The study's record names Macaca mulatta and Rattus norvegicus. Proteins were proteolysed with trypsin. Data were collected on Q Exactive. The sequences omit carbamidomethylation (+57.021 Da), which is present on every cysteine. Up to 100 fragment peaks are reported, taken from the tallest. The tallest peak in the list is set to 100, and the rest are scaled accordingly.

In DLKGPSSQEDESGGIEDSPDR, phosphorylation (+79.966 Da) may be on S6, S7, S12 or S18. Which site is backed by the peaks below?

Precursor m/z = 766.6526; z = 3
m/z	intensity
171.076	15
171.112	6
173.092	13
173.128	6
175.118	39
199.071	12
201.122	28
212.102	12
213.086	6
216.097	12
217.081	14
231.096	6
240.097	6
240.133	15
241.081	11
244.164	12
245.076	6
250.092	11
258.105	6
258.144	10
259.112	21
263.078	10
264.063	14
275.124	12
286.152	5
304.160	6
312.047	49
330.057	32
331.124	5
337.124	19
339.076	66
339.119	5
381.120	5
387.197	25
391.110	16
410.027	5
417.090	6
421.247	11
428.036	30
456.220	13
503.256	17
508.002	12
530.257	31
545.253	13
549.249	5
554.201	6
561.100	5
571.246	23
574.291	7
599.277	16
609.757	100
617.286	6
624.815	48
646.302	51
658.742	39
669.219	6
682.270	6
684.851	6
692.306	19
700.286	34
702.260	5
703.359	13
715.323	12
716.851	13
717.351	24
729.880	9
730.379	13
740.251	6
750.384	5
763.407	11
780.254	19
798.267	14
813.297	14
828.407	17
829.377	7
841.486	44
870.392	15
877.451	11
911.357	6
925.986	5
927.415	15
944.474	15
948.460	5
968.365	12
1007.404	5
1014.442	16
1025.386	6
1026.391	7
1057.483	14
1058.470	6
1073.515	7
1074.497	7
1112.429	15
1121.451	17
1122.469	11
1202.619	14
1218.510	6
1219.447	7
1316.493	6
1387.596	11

The residue carrying it is S18: DLKGPSSQEDESGGIEDS(+79.97)PDR. Supporting ion data: y6 at 798.267, y8 at 968.365 and b14 at 1387.596. Fit: S18, not S12. Compatible with y6 at 798.267, b10 at 1057.483 and y10 at 1112.429: S18. Not compatible: S7. Fits S18, not S6: y6 at 798.267, b10 at 1057.483 and y10 at 1112.429.

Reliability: confident
Fragment matches: y1 at 175.118 | y3 at 387.197 | y4 at 554.201 | y5 at 669.219 | y6 at 798.267 | y7 at 911.357 | y8 at 968.365 | y9 at 1025.386 | y10 at 1112.429 | b10 at 1057.483 | b14 at 1387.596 | y4-H3PO4 at 456.220 | y5-H3PO4 at 571.246 | y6-H3PO4 at 700.286 | y6-H2O at 780.254 | y8-H3PO4 at 870.392 | y9-H3PO4 at 927.415 | y10-H3PO4 at 1014.442 | a2 at 201.122 | int(ESGG) at 331.124 | y9 iso1 at 1026.391